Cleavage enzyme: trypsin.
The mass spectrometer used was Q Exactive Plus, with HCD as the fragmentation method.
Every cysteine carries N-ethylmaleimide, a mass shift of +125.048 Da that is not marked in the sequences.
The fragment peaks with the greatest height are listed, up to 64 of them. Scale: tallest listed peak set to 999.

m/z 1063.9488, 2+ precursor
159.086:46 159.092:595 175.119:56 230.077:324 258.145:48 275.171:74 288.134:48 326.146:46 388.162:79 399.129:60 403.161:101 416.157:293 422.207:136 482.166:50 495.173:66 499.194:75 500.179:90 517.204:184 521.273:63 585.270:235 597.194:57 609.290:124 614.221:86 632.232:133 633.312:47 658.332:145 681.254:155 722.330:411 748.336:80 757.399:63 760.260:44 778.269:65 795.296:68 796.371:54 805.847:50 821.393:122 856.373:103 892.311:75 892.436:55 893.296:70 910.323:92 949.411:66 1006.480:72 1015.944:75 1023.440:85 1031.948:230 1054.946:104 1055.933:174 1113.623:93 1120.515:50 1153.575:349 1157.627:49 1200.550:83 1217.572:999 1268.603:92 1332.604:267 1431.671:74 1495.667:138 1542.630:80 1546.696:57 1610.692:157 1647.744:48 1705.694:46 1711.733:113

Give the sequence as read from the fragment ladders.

The precursor at m/z 1063.9488, charge 2+, has a neutral mass of 2125.883 Da.

y ladder (C-terminus first), start = water + proton (19.018):
y2 275.171: +256.153 = a mass that would fit K + Q
y3 422.207: +147.036 = M(+15.99)
y4 585.270: +163.063 = Y
y5 722.330: +137.060 = H
y6 821.393: +99.063 = V
y7 892.436: +71.043 = A
y8 1006.480: +114.044 = N
y9 1120.515: +114.035 = N
y10 1217.572: +97.057 = P
y11 1332.604: +115.032 = D
y12 1495.667: +163.063 = Y
y13 1610.692: +115.025 = D
y14 1711.733: +101.041 = T
Last y ion to whole peptide (MH+): 415.16 = a gap, not read here

Starting from a proton (1.007), the b series reads from the N-terminus:
b2 230.077: +229.070 = a mass that would fit D + N
b3 416.157: +186.080 = W
b4 517.204: +101.047 = T
b5 632.232: +115.028 = D
b6 795.296: +163.064 = Y
b7 910.323: +115.027 = D
b 1542.630: +632.307 = a gap, not read here
b 1705.694: +163.064 = Y
Spacing between the final b ion and MH+ minus water: 403.19 = a gap, not read here

These steps get as far as <229.070>WTDYDPNNAVHYM(+15.99)<256.153>, leaving the gaps open.

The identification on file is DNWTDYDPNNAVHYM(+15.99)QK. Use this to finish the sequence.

DN weighs 229.070, for the gap of 229.070.
QK weighs 256.154, for the gap of 256.153.
Peptide mass: 2125.880 Da (calculated).

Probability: 99%
Fragment ions: 159.092 is W immonium; 230.077 is b2; 258.145 is y2-NH3; 275.171 is y2; 288.134 is int WT; 326.146 is int PNN; 388.162 is a3; 399.129 is b3-NH3; 403.161 is int WTD; 416.157 is b3; 422.207 is y3; 495.173 is int TDYD; 499.194 is b4-H2O; 500.179 is b4-NH3; 517.204 is b4; 521.273 is y4-CH4SO; 585.270 is y4; 609.290 is y10²⁺; 614.221 is b5-H2O; 632.232 is b5; 633.312 is int PNNAVH; 658.332 is y5-CH4SO; 722.330 is y5; 748.336 is y12²⁺; 757.399 is y6-CH4SO; 778.269 is b6-NH3; 795.296 is b6; 805.847 is y13²⁺; 821.393 is y6; 856.373 is y14²⁺; 892.311 is b7-H2O; 892.436 is y7; 893.296 is b7-NH3; 910.323 is b7; 949.411 is y15²⁺; 1006.480 is y8; 1031.948 is parent-CH4SO²⁺; 1054.946 is parent-H2O²⁺; 1120.515 is y9; 1153.575 is y10-CH4SO; 1200.550 is y10-NH3; 1217.572 is y10; 1268.603 is y11-CH4SO; 1332.604 is y11; 1431.671 is y12-CH4SO; 1495.667 is y12; 1542.630 is b13; 1546.696 is y13-CH4SO; 1610.692 is y13; 1647.744 is y14-CH4SO; 1705.694 is b14; 1711.733 is y14